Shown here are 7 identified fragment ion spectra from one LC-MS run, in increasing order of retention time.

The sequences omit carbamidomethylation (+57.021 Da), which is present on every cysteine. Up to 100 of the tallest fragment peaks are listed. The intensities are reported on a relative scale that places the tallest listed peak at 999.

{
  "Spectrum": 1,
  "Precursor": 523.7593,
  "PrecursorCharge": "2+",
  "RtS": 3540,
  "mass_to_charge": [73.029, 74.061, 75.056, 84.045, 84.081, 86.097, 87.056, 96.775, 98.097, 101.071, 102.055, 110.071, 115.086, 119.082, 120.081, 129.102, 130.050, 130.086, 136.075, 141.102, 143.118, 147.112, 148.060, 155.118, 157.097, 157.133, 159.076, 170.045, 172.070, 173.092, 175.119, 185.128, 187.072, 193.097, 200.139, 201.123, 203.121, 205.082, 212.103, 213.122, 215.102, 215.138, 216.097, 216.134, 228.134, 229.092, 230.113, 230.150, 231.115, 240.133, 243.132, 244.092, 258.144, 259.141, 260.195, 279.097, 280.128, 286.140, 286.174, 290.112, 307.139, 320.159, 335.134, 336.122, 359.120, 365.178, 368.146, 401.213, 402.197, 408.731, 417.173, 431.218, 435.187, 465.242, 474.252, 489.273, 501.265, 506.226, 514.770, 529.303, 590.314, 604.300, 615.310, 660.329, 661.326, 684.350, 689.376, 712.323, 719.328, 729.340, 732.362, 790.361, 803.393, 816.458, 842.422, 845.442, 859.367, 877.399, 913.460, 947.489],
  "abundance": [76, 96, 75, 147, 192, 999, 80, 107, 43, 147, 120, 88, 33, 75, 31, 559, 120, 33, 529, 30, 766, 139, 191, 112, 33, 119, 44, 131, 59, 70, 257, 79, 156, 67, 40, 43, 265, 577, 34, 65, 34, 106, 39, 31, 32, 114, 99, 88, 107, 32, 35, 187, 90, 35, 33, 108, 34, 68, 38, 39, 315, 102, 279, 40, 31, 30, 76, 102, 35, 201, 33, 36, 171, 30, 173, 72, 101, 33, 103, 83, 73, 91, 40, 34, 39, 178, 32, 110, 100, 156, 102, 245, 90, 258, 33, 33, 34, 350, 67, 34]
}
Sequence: SKDAVNNIGE - confident
PTMs: none
Matched intensity: 26%
Bond coverage: 7 of 9
Measured neutral mass: 1045.504 Da
Order not fixed by the main ion series: S1-K2, D3-A4
Labelled peaks: y1 = 148.060; y2 = 205.082; b2 = 216.134; b4 = 402.197; b5 = 501.265; b6 = 615.310; b7 = 729.340; b7++ = 365.178; b8 = 842.422; y1-H2O = 130.050; y2-H2O = 187.072; b7-NH3 = 712.323; int(DAV) = 286.140; immonium E-H2O = 84.045; immonium K-NH3 = 84.081; immonium L/I = 86.097; immonium N = 87.056; immonium E = 102.055

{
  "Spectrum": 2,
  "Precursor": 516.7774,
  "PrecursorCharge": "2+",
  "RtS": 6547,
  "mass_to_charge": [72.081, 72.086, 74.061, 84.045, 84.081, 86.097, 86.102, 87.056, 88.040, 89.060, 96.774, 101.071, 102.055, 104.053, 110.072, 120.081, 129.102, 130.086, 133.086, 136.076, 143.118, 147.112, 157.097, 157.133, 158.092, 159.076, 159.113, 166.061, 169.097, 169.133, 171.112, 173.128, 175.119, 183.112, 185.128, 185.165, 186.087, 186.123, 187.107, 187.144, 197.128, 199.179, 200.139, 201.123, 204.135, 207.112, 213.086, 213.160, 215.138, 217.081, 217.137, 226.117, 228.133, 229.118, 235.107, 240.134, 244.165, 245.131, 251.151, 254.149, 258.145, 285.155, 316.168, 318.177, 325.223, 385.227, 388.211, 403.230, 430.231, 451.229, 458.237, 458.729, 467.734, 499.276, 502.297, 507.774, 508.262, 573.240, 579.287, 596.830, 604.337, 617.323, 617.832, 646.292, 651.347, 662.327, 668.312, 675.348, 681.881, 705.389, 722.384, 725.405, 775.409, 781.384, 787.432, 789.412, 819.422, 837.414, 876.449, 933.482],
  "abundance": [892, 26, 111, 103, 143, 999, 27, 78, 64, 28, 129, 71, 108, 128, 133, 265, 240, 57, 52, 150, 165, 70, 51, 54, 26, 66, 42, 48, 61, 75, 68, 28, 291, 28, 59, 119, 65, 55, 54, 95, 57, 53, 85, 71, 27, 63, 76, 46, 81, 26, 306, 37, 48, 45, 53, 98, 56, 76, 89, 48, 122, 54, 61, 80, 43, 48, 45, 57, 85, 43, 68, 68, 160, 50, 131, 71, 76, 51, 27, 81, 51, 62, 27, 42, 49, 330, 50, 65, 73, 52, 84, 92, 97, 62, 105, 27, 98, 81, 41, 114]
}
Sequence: VGTLCVIDR - confident
PTMs: only the fixed ones
Matched intensity: 47%
Bond coverage: 7 of 8
Measured neutral mass: 1031.540 Da
Order not fixed by the main ion series: I7-D8
Labelled peaks: y1 = 175.119; y3 = 403.230; y4 = 502.297; y5 = 662.327; y6 = 775.409; y6++ = 388.211; y8 = 933.482; b2 = 157.097; b3 = 258.145; y1-NH3 = 158.092; y8-H2O++ = 458.237; y8-NH3++ = 458.729; b3-H2O = 240.134; b7-H2O = 725.405; a2 = 129.102; precursor-H2O++ = 507.774; precursor-NH3++ = 508.262; int(GT) = 159.076; int(VI-CO) = 185.165; int(TL-CO) = 187.144; int(TL-H2O) = 197.128; int(ID-CO) = 201.123; int(VI) = 213.160; int(TL) = 215.138; int(ID) = 229.118; immonium V = 72.081; immonium T = 74.061; immonium L/I = 86.097; immonium D = 88.040

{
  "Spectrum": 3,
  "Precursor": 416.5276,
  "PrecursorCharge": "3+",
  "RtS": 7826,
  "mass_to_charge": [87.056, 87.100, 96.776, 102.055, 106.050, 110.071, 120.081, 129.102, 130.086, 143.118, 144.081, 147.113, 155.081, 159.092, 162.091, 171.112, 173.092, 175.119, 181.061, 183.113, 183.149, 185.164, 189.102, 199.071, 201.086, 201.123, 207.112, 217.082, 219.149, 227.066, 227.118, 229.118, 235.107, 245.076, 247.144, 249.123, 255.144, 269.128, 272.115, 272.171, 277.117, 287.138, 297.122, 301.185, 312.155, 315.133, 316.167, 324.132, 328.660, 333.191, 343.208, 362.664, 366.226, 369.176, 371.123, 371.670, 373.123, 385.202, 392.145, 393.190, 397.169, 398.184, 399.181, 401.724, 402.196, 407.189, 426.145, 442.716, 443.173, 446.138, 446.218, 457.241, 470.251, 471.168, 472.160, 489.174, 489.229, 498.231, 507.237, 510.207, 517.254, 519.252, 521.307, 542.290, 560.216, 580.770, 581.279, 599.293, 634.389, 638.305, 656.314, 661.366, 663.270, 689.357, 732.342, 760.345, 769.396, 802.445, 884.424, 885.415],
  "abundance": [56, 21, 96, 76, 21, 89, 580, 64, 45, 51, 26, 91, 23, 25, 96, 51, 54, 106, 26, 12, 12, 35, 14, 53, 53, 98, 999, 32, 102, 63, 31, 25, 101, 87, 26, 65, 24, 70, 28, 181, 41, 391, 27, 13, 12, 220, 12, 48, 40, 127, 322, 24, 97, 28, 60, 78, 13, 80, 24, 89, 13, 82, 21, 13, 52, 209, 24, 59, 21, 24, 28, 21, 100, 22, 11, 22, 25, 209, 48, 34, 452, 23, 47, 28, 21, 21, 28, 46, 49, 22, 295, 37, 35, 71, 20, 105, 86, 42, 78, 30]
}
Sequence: SFEDLGEHWK - confident
PTMs: none
Matched intensity: 43%
Bond coverage: 9 of 9
Measured neutral mass: 1246.561 Da
Order not fixed by the main ion series: none
Labelled peaks: y1 = 147.113; y2 = 333.191; y3 = 470.251; y4 = 599.293; y5 = 656.314; y5++ = 328.660; y6 = 769.396; y6++ = 385.202; y7 = 884.424; y7++ = 442.716; y8++ = 507.237; y9++ = 580.770; b2 = 235.107; y1-H2O = 129.102; y1-NH3 = 130.086; y2-NH3 = 316.167; y3-NH3++ = 227.118; y4-H2O = 581.279; y5-H2O = 638.305; y8-H2O++ = 498.231; a2 = 207.112; int(GEH) = 324.132; int(FED) = 392.145; int(GEHW) = 510.207; immonium E = 102.055; immonium H = 110.071; immonium F = 120.081; immonium W = 159.092

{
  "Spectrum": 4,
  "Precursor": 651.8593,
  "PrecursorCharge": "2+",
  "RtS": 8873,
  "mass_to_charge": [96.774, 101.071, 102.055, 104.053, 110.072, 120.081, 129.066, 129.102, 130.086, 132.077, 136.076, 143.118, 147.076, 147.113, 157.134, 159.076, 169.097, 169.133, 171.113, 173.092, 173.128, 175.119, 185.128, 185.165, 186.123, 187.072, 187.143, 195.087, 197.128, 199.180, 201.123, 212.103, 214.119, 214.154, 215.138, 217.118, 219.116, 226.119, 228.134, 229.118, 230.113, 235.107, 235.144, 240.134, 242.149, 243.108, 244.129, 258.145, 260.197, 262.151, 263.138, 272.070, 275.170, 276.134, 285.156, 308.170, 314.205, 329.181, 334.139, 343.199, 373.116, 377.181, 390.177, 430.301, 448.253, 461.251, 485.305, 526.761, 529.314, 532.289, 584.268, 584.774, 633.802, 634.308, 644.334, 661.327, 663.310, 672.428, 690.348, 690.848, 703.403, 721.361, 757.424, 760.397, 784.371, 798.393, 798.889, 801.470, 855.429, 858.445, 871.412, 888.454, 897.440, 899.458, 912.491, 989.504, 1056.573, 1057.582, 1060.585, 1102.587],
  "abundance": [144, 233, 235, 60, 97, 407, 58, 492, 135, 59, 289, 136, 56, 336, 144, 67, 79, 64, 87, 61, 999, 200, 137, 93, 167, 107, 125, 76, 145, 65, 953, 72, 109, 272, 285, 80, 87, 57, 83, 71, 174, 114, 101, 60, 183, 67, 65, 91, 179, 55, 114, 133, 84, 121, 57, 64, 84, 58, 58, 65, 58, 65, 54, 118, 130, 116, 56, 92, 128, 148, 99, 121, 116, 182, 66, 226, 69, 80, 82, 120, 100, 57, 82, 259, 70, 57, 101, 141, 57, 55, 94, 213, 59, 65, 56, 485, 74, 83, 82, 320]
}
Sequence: TVITQVEAWQK - confident
PTMs: none
Matched intensity: 40%
Bond coverage: 9 of 10
Measured neutral mass: 1301.704 Da
Order not fixed by the main ion series: T1-V2
Labelled peaks: y1 = 147.113; y2 = 275.170; y3 = 461.251; y4 = 532.289; y5 = 661.327; y6 = 760.397; y7 = 888.454; y8 = 989.504; y9 = 1102.587; b2 = 201.123; b3 = 314.205; y1-H2O = 129.102; y1-NH3 = 130.086; y2-NH3 = 258.145; a2 = 173.128; int(TQV) = 329.181; int(ITQ) = 343.199; immonium Q = 101.071; immonium E = 102.055

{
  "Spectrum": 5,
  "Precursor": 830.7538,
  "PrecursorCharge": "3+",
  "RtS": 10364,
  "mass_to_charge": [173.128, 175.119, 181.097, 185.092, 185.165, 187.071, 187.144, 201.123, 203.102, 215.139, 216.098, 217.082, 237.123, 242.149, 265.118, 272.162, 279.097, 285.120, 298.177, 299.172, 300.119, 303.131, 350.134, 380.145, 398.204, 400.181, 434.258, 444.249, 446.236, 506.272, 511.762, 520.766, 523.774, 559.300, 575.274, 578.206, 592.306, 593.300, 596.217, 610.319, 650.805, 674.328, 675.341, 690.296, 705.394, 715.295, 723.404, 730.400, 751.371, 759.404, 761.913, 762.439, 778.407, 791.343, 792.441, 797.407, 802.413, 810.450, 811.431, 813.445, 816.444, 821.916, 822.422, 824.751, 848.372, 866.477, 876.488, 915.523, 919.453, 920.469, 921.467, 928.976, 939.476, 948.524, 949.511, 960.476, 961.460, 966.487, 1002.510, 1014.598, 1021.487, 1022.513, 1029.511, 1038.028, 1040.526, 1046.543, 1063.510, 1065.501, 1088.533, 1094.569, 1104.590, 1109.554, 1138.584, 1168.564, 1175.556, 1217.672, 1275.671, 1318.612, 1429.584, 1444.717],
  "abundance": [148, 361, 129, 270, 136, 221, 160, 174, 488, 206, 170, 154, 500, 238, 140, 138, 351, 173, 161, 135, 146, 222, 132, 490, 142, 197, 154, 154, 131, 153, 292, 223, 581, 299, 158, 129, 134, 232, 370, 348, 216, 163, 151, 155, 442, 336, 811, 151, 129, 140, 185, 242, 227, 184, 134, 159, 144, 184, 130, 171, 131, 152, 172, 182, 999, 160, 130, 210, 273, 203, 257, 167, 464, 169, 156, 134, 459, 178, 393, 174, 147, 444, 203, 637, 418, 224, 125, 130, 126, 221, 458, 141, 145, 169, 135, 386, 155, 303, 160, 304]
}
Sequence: TGGSIAFTRPLNGGDPFKDTPWR - confident
PTMs: none
Matched intensity: 21%
Bond coverage: 10 of 22
Measured neutral mass: 2489.240 Da
Order not fixed by the main ion series: T1-G3, T8-R9, P10-D15, P16-K18, T20-W22
Labelled peaks: y1 = 175.119; y4 = 559.300; y5 = 674.328; y8 = 1046.543; y8++ = 523.774; y16++ = 928.976; y17++ = 1002.510; y18++ = 1038.028; y19++ = 1094.569; b3 = 216.098; b4 = 303.131; b9++ = 446.236; b15 = 1444.717; b19++ = 966.487; y8-NH3 = 1029.511; y16-NH3++ = 920.469; b4-H2O = 285.120; b5-H2O = 398.204; precursor-H2O+++ = 824.751; int(SIA) = 272.162

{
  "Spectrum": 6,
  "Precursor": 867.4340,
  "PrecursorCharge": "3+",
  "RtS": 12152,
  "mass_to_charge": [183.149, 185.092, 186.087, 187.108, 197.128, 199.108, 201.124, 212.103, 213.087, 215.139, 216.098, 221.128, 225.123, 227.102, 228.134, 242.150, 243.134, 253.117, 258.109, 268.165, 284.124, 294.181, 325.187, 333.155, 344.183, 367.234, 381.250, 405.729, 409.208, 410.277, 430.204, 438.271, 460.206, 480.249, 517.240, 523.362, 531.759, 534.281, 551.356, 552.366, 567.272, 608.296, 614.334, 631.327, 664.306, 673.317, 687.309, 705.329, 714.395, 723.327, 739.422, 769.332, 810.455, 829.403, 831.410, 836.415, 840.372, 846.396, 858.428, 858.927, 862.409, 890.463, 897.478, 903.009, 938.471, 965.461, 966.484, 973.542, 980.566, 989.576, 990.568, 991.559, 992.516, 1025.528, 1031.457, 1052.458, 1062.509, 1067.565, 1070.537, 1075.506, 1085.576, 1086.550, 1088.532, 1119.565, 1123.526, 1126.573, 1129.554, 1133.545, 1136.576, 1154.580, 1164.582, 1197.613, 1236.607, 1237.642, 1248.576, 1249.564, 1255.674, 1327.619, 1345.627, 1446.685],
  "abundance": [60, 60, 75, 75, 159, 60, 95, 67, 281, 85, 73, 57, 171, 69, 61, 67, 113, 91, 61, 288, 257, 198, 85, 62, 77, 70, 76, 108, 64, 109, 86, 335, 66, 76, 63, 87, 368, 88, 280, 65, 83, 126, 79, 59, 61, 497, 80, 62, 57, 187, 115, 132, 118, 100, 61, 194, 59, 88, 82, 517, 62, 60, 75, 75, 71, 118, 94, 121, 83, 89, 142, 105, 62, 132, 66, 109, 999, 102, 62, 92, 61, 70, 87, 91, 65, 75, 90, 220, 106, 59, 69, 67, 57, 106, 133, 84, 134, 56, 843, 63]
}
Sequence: GLPVAIGGPFASSTPDAPELDQADFK - confident
PTMs: none
Matched intensity: 58%
Bond coverage: 17 of 25
Measured neutral mass: 2599.280 Da
Order not fixed by the main ion series: G1-P3, G7-F10, D21-Q22, F25-K26
Labelled peaks: y2 = 294.181; y3 = 409.208; y4 = 480.249; y6 = 723.327; y7 = 836.415; y8 = 965.461; y9 = 1062.509; y9++ = 531.759; y10 = 1133.545; y10++ = 567.272; y11 = 1248.576; y12 = 1345.627; y12++ = 673.317; y13 = 1446.685; y16++ = 846.396; b3 = 268.165; b4 = 367.234; b5 = 438.271; b6 = 551.356; b11 = 980.566; b14 = 1255.674; y6-H2O = 705.329; y12-H2O = 1327.619; y12-H2O++ = 664.306; a5 = 410.277; a6 = 523.362; int(PD-CO) = 185.092; int(PV) = 197.128; int(TP) = 199.108; int(GGP) = 212.103; int(PD) = 213.087; int(EL-CO) = 215.139; int(EL-H2O) = 225.123; int(PE) = 227.102; int(IGG) = 228.134; int(AIG) = 242.150; int(EL) = 243.134; int(PDA) = 284.124; int(IGGP) = 325.187; int(LPVA) = 381.250

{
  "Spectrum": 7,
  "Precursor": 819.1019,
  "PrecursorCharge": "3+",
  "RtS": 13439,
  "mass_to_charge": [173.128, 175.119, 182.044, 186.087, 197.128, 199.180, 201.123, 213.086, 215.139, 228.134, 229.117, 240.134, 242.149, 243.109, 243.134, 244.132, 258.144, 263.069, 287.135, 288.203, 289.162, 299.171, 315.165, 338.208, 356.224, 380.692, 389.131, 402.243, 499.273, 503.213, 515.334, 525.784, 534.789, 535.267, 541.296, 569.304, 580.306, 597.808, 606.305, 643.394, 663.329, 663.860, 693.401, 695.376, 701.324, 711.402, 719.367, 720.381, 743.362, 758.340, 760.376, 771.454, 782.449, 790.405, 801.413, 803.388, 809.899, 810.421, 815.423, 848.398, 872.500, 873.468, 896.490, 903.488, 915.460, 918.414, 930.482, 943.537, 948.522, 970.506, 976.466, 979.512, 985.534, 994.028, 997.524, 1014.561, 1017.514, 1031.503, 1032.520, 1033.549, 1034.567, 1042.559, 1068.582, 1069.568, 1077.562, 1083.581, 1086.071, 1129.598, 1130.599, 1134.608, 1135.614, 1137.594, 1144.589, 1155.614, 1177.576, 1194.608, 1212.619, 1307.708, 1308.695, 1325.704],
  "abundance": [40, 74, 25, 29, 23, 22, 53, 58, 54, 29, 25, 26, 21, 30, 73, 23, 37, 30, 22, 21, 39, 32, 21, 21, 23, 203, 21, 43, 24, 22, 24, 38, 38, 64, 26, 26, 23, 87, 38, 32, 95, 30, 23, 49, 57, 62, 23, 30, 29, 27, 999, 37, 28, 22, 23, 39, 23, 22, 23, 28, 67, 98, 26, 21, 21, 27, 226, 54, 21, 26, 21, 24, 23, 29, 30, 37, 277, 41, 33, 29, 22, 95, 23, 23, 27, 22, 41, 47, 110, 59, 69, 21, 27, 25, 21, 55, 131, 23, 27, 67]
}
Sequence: ELIGQGIANTASGLLSGLPGAGATMR - confident
PTMs: none
Matched intensity: 62%
Bond coverage: 19 of 25
Measured neutral mass: 2454.284 Da
Order not fixed by the main ion series: E1-L2, G4-Q5, G6-I7, G22-M25
Labelled peaks: y1 = 175.119; y5 = 535.267; y6 = 606.305; y7 = 663.329; y8 = 760.376; y8++ = 380.692; y9 = 873.468; y10 = 930.482; y11 = 1017.514; y12 = 1130.599; b2 = 243.134; b3 = 356.224; b5 = 541.296; b7 = 711.402; b8 = 782.449; b9 = 896.490; b10 = 997.524; b11 = 1068.582; b12 = 1155.614; b13 = 1212.619; b14 = 1325.704; y8-NH3 = 743.362; b3-H2O = 338.208; b6-H2O = 580.306; b7-H2O = 693.401; b10-H2O = 979.512; b12-H2O = 1137.594; b13-H2O = 1194.608; b14-H2O = 1307.708; b14-NH3 = 1308.695; a2 = 215.139; int(LS-CO) = 173.128; int(GQ) = 186.087; int(LS) = 201.123; int(SGL-H2O) = 240.134; int(GIA) = 242.149; int(GQG) = 243.109; int(SGL) = 258.144; int(ANT) = 287.135; int(IGQ) = 299.171

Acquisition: Experimental condition: organism: Synechococcus; treatment: cyanophage infection. Peptides were produced with trypsin as the protease. Spectra from Q Exactive, fragmentation method HCD.